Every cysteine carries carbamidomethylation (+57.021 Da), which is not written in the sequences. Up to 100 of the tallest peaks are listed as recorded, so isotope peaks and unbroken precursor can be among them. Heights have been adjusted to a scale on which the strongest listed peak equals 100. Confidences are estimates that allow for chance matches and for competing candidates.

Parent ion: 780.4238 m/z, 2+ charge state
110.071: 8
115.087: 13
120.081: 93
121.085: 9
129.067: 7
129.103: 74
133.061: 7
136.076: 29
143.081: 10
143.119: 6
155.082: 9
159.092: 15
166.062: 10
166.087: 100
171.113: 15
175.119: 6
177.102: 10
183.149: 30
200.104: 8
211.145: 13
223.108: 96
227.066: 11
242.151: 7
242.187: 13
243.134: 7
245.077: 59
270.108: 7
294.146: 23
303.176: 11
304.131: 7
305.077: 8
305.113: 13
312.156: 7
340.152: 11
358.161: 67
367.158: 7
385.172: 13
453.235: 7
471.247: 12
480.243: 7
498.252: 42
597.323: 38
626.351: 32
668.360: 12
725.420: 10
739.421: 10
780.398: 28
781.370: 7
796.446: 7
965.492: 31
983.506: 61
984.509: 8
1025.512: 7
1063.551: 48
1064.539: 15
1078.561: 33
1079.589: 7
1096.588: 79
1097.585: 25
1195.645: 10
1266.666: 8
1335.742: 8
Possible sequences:
1. EDILKPGTELVAAGF [99%]
Chemical formula: C71H114N16O23
Theoretical neutral mass: 1558.8243 Da
Mass error: +5.6 ppm
Share of listed intensity explained: 60%
Bonds covered: 8 of 14
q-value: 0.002
From protein: Fructose-1,6-bisphosphatase (SMACR_03433, A0A8S8ZIH3)
Residues: 163-177
Organism: Sordaria macrospora
Cleavage: one end was not made by the enzyme
Fragment matches: 115.087 -> int AA-CO, 120.081 -> F immonium, 121.085 -> F immonium iso1, 129.067 -> int AG, 143.081 -> int AA, 143.119 -> int VA-CO, 155.082 -> int PG, 166.087 -> y1, 171.113 -> int VA, 200.104 -> int AAG, 223.108 -> y2, 227.066 -> b2-H2O, 242.151 -> int VAA, 242.187 -> int LK, 243.134 -> int EL, 245.077 -> b2, 294.146 -> y3, 340.152 -> b3-H2O, 358.161 -> b3, 385.172 -> int PGTE, 453.235 -> b4-H2O, 471.247 -> b4, 597.323 -> int PGTELV, 965.492 -> b9-H2O, 983.506 -> b9, 984.509 -> b9 iso1, 1096.588 -> b10, 1097.585 -> b10 iso1

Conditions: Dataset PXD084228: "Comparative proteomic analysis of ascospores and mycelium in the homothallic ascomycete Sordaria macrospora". The sample comes from Sordaria macrospora. Sample conditions: genotype: wild type; medium: SWG medium. Digestion: trypsin. Precursors were fragmented using HCD; instrument: Q Exactive HF.